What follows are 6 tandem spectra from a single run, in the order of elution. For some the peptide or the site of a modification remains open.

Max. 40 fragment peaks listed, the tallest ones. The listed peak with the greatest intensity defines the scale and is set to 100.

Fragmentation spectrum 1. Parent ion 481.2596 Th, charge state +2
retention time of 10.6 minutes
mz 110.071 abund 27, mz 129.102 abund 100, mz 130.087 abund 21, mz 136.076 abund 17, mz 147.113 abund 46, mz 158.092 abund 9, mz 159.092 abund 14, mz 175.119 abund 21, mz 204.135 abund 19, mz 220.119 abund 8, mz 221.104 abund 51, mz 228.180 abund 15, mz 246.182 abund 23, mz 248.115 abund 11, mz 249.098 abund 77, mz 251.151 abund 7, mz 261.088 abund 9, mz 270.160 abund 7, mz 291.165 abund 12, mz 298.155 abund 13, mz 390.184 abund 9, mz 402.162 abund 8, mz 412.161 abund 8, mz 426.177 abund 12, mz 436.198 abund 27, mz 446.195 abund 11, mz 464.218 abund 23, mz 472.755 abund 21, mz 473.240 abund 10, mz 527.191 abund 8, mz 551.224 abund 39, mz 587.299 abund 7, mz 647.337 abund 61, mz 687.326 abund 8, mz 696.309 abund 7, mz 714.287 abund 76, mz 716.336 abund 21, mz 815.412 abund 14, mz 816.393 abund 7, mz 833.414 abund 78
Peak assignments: y1 (147.113) | y2 (246.182) | y6 (647.337) | y7 (833.414) | b5 (587.299) | b6 (716.336) | b7 (815.412) | y1-H2O (129.102) | y1-NH3 (130.087) | y7-NH3 (816.393) | b2-NH3 (298.155) | int. GTNE (402.162) | imm. W (159.092)
Peptide matches:
1. KWGTNEVK [99%]

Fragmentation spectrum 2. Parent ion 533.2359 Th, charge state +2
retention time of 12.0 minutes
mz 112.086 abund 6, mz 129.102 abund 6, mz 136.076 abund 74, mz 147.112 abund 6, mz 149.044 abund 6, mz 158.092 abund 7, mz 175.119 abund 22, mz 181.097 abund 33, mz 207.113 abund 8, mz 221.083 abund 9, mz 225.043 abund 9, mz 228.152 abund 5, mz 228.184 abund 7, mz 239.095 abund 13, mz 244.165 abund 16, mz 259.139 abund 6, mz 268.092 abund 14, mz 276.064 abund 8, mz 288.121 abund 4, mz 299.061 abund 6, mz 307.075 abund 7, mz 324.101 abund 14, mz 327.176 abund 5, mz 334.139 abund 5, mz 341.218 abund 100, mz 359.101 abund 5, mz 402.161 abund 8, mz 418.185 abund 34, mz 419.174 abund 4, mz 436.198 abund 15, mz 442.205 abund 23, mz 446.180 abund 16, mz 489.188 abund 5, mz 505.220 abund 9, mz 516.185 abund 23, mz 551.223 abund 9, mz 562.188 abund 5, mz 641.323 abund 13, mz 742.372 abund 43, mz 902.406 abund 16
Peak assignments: y1 (147.112) | y2 (244.165) | y3 (341.218) | y6 (641.323) | y7 (742.372) | y8 (902.406) | b2 (324.101) | y1-H2O (129.102) | int. TGQD (402.161) | imm. Y (136.076)
Peptide matches:
1. YC[Carbamidomethyl]TGQDPPK [99%]

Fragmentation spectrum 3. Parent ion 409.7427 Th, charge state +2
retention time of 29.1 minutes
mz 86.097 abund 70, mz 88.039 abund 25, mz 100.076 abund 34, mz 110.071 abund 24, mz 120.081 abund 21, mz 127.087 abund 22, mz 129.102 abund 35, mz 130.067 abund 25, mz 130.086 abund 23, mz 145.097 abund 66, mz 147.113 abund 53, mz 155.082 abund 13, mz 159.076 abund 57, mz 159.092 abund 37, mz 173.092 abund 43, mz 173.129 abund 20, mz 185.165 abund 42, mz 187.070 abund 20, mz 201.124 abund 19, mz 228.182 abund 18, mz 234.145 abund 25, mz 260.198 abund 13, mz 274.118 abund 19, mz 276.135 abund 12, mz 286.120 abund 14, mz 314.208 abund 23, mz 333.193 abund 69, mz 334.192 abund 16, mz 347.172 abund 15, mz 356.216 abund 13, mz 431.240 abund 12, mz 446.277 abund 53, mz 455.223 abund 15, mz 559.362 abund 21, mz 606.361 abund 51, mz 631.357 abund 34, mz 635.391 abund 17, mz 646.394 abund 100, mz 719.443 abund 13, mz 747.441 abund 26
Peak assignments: y1 (147.113) | y2 (333.193) | y3 (446.277) | y4 (559.362) | y5 (646.394) | y6 (747.441) | b2 (173.092) | y1-H2O (129.102) | y1-NH3 (130.086) | b2-H2O (155.082) | a2 (145.097) | int. SL-CO (173.129) | int. SL (201.124) | int. SLL (314.208) | imm. L/I (86.097) | imm. W (159.092)
Peptide matches:
1. ATSLLWK [99%]

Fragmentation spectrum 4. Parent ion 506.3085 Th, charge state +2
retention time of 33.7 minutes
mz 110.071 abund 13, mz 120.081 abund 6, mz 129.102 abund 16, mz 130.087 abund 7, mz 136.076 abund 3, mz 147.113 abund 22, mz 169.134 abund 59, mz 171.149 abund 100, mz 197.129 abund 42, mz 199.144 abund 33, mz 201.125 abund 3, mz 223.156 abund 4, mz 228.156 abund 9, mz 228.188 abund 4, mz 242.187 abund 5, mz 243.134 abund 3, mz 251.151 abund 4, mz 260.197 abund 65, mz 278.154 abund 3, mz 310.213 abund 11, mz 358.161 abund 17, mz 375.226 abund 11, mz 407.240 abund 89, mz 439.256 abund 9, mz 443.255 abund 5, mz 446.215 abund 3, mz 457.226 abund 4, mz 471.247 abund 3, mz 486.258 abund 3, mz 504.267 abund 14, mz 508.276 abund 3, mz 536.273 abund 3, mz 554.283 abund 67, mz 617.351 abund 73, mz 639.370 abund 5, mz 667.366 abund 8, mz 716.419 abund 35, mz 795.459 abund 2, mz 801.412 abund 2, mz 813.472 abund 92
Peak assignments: y1 (147.113) | y2 (260.197) | y3 (375.226) | y4 (504.267) | y5 (617.351) | y6 (716.419) | y7 (813.472) | y7++ (407.240) | b2 (199.144) | y1-H2O (129.102) | y1-NH3 (130.087) | y2-H2O (242.187) | y4-H2O (486.258) | y7-H2O (795.459) | a2 (171.149) | int. VP-CO (169.134) | int. VP (197.129) | int. LE (243.134) | int. PVL (310.213) | int. LED (358.161) | int. PVLE (439.256) | int. VLED (457.226) | int. LEDI (471.247) | int. PVLED (554.283) | int. PVLEDI (667.366)
Peptide matches:
1. VVPVLEDIK [99%]

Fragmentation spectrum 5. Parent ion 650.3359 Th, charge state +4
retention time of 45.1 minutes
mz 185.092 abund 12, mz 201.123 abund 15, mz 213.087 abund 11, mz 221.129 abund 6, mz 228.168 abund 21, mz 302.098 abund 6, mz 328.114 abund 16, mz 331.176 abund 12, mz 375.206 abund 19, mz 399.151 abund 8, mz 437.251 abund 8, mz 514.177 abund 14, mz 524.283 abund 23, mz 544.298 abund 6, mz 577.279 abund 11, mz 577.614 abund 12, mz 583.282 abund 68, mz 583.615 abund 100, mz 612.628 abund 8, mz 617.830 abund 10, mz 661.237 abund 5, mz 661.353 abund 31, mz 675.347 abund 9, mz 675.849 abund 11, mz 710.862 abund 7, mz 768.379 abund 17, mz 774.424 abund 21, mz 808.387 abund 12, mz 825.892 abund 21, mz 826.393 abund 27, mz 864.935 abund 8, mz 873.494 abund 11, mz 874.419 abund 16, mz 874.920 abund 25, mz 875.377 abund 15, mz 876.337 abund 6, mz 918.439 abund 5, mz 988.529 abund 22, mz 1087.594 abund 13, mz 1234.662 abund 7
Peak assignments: y3 (375.206) | y14++ (808.387) | y15++ (864.935) | a2 (221.129)
Peptide matches:
1. TFNPIPSIIGVNNHEC[Carbamidomethyl]GFLLPMK [60%]
2. another sequence or form [40%]

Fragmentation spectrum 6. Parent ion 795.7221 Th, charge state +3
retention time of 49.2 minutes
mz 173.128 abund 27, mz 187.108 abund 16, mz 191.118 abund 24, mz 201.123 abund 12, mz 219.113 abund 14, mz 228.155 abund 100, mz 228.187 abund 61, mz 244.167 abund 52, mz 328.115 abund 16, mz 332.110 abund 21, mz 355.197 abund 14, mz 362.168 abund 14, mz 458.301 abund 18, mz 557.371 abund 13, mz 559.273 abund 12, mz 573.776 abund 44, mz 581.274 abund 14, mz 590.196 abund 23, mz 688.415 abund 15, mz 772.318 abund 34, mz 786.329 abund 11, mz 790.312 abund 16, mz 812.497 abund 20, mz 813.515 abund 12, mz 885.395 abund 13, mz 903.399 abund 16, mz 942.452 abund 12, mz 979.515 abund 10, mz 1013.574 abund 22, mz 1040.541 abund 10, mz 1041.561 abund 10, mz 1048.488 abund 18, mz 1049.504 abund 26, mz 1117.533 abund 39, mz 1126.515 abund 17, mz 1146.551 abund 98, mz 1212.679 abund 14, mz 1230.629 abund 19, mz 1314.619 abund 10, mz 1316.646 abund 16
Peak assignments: y2 (244.167) | y4 (458.301) | y5 (557.371) | y6 (688.415) | y9 (1049.504) | y10 (1146.551) | y10++ (573.776) | y12 (1316.646) | b2 (219.113) | b6 (772.318) | b10 (1126.515) | a2 (191.118) | int. PDD (328.115) | int. PTVG (355.197) | int. PDDMM (590.196)
Peptide matches:
1. AFQDFYPTVGLPDDMMVTLPK [99%]

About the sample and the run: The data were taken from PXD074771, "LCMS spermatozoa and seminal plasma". The origin of the sample is Equus caballus. Paired proteomic comparison of seminal plasma and spermatozoa fractions obtained from the same ejaculates of adult stallions. The aim is to compare abundance-based functional specialization between the two semen compartments. Conditions of this sample: material: seminal plasma. Proteolytic enzyme: trypsin. Recorded with HCD fragmentation (instrument: Q Exactive HF).